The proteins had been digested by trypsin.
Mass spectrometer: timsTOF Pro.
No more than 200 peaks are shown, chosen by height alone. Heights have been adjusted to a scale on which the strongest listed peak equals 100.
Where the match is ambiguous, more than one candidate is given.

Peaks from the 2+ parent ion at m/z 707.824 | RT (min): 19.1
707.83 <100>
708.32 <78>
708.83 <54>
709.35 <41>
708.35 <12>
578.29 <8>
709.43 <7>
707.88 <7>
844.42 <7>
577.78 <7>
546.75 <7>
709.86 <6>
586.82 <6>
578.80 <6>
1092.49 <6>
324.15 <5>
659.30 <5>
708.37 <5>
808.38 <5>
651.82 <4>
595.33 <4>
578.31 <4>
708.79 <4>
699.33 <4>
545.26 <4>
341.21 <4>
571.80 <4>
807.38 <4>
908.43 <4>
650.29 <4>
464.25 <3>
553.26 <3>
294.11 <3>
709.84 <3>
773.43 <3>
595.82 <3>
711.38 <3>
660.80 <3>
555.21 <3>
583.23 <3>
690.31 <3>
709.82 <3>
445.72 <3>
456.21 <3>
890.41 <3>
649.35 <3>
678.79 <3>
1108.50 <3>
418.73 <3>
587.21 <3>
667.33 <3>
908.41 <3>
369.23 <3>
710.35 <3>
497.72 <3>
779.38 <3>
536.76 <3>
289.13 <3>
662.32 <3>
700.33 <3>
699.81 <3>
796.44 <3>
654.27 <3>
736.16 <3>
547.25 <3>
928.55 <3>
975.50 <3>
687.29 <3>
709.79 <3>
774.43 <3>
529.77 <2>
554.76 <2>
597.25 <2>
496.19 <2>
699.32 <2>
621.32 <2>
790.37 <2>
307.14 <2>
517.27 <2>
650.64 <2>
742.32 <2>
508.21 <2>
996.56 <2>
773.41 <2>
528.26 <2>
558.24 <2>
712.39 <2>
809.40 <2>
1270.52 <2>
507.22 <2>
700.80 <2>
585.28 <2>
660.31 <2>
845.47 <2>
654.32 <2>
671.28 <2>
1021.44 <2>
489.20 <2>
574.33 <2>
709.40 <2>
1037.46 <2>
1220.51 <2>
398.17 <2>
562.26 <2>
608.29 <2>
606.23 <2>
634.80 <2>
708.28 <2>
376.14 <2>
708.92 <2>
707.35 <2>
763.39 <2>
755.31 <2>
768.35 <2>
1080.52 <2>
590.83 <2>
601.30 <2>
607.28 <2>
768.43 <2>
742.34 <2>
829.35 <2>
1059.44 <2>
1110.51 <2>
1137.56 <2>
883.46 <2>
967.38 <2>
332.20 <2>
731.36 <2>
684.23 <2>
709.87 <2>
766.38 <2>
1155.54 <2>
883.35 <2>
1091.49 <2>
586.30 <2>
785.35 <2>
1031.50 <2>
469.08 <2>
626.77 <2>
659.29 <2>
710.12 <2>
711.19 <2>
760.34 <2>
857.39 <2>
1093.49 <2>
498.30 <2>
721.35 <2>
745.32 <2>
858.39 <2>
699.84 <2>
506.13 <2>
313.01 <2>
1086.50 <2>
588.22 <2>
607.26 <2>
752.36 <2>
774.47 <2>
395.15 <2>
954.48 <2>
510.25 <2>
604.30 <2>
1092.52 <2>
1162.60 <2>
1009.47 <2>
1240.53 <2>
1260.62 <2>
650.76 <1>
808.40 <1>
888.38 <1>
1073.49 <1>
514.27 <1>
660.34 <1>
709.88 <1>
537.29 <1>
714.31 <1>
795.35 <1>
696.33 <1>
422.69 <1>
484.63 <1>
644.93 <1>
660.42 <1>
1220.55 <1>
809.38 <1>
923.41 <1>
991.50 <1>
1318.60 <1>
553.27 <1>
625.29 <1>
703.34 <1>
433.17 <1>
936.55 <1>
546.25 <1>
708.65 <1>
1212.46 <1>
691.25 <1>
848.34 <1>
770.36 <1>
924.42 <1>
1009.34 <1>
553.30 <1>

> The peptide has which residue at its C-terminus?
That is lysine (K).

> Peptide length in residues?
The peptide has 13 residues.

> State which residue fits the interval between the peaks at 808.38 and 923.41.
gap=115.03; residue=aspartate (D); residue mass=115.03

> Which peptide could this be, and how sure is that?
PPEPADSLTEAC[+57.0215]K
Probability: 99%

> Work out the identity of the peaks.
[(289.13, "y2-H2O"), (307.14, "y2"), (324.15, "b3"), (489.20, "y4-H2O"), (497.72, "y9 2+"), (507.22, "y4"), (546.25, "y10 2+"), (607.28, "b6"), (650.29, "y12-H2O 2+"), (659.30, "y12 2+"), (699.32, "precursor-NH3 2+"), (703.34, "y6-H2O"), (707.83, "precursor 2+"), (708.32, "precursor 2+ isotope"), (721.35, "y6"), (779.38, "a8"), (790.37, "y7-H2O"), (807.38, "b8"), (808.38, "y7"), (809.38, "y7 isotope"), (890.41, "b9-H2O"), (908.43, "b9"), (923.41, "y8"), (924.42, "y8 isotope"), (1009.47, "a10"), (1037.46, "b10"), (1073.49, "y10-H2O"), (1091.49, "y10"), (1108.50, "b11"), (1220.55, "y11")]

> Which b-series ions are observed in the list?
b3, b6, b8, b9, b10 and b11.

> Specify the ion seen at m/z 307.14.
Peak m/z 307.14 -> y2: the last 2 residues (CK), charge 1+.

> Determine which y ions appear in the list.
y2, y4, y6, y7, y8, y9, y10, y11 and y12.